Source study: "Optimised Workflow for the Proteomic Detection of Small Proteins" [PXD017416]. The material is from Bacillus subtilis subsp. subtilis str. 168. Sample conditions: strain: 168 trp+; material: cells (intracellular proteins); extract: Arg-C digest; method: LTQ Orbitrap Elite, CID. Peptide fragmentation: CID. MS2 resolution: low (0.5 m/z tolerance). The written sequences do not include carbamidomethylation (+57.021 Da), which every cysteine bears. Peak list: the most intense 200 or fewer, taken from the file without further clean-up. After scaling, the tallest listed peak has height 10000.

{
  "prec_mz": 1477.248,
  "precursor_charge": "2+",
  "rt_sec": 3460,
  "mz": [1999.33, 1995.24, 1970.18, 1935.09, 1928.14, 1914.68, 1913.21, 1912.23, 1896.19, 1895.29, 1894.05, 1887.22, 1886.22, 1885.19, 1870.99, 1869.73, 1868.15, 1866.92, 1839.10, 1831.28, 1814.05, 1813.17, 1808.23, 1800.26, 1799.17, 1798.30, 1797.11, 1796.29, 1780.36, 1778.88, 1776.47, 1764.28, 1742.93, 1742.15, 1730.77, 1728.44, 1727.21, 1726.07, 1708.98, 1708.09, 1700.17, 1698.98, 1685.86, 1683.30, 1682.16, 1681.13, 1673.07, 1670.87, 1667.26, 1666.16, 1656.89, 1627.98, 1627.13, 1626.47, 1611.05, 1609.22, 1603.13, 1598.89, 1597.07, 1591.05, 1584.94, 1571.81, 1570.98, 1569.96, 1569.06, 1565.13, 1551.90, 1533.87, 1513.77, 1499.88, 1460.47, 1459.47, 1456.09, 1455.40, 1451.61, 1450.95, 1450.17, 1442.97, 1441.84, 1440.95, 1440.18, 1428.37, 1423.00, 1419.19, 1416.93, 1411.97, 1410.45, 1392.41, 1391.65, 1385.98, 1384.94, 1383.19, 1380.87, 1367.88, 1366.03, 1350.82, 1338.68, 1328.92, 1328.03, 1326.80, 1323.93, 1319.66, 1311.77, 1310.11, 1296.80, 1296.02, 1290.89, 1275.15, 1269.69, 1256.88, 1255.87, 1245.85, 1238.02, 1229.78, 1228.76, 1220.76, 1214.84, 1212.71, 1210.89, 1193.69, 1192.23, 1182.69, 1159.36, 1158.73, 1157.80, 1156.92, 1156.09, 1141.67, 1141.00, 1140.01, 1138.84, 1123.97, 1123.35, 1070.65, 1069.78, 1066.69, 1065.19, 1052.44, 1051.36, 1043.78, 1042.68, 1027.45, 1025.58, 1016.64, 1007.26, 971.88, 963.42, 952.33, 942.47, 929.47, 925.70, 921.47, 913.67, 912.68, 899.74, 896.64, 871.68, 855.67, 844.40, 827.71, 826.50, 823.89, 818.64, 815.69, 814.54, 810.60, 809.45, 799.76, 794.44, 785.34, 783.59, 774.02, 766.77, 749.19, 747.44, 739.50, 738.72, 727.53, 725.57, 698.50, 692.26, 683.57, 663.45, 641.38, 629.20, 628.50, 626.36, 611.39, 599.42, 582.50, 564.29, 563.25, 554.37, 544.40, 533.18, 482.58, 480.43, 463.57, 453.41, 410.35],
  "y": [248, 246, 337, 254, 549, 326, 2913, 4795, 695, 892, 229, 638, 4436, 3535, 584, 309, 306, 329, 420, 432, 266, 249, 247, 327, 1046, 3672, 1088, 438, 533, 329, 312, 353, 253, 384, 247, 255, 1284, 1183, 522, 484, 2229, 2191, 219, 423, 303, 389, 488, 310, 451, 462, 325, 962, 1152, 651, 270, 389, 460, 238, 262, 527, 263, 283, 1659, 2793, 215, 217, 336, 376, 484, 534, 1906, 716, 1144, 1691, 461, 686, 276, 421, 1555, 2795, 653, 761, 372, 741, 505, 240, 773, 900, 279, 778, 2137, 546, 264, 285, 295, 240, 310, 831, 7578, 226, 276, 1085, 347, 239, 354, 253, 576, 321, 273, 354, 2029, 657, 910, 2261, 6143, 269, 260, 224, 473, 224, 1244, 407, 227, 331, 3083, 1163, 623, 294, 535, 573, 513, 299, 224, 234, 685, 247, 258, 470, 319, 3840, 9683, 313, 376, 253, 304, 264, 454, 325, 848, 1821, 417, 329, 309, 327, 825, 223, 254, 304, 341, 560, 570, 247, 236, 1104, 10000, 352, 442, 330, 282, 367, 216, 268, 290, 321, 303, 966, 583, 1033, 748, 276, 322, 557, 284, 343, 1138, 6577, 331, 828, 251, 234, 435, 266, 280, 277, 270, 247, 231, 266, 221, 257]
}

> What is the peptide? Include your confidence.
AVEGNTALANKSVEELVADLDSVPENIR
Reliability: near certain

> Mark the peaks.
628.50 [y5+], 727.53 [y6+], 814.54 [y7+], 929.47 [y8+], 1042.68 [y9+], 1157.80 [y10+], 1228.76 [y11+], 1440.95 [y13+], 1569.96 [y14+], 1698.98 [y15+], 1798.30 [y16+], 899.74 [y16++], 1885.19 [y17+], 1392.41 [y26++], 1069.78 [b11+], 1156.92 [b12+], 1255.87 [b13+], 1384.94 [b14+], 1627.13 [b16+], 1726.07 [b17+], 1797.11 [b18+], 1912.23 [b19+], 611.39 [y5-NH3+], 1995.24 [y18-H2O+], 453.41 [b5-H2O+], 554.37 [b6-H2O+], 626.36 [b7-NH3+], 739.50 [b8-NH3+], 1138.84 [b12-H2O+], 1238.02 [b13-H2O+], 1367.88 [b14-NH3+], 1708.09 [b17-H2O+], 1328.03 [y12+ or y25++], 815.69 [y7+ iso1], 1043.78 [y9+ iso1], 1070.65 [b11+ iso1], 1158.73 [y10+ iso1], 1229.78 [y11+ iso1], 1256.88 [b13+ iso1], 1385.98 [b14+ iso1], 1441.84 [y13+ iso1], 1570.98 [y14+ iso1], 1627.98 [b16+ iso1], 1700.17 [y15+ iso1], 1727.21 [b17+ iso1], 1799.17 [y16+ iso1], 1886.22 [y17+ iso1], 1913.21 [b19+ iso1]